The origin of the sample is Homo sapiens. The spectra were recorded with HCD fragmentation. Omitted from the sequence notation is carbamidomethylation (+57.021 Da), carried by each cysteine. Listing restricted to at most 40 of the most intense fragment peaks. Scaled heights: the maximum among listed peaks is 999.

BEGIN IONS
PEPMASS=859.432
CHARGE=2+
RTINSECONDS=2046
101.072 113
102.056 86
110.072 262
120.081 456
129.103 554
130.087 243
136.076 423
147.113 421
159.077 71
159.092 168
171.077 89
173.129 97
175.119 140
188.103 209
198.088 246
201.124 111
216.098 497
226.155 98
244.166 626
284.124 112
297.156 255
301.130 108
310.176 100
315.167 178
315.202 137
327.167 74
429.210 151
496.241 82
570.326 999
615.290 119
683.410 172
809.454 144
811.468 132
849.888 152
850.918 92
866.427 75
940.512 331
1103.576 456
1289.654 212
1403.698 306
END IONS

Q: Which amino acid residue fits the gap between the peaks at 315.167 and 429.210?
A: Observed 114.043, residue mass 114.043, matched to asparagine (N).

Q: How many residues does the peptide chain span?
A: 15 residues in total.

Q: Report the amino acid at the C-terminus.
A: Lysine (K)

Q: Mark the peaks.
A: 147.11 (y1), 244.17 (y2), 315.20 (y3), 570.33 (y6), 683.41 (y7), 811.47 (y8), 940.51 (y9), 1103.58 (y10), 1289.65 (y11), 1403.70 (y12), 216.10 (b2), 315.17 (b3), 429.21 (b4), 615.29 (b5), 129.10 (y1-H2O), 130.09 (y1-NH3), 226.16 (y2-H2O), 198.09 (b2-H2O), 297.16 (b3-H2O), 188.10 (a2), 850.92 (p-NH3^2), 159.08 (GT internal), 173.13 (TV-CO internal), 201.12 (TV internal), 301.13 (NW internal), 327.17 (PGTA internal), 101.07 (Q immonium), 136.08 (Y immonium), 159.09 (W immonium)

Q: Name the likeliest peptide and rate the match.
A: NTVNWYQ(deam)QLPGTAPK - confident

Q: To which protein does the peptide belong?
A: Immunoglobulin lambda variable 1-44 (IGLV1-44, P01699), residues 51 to 65.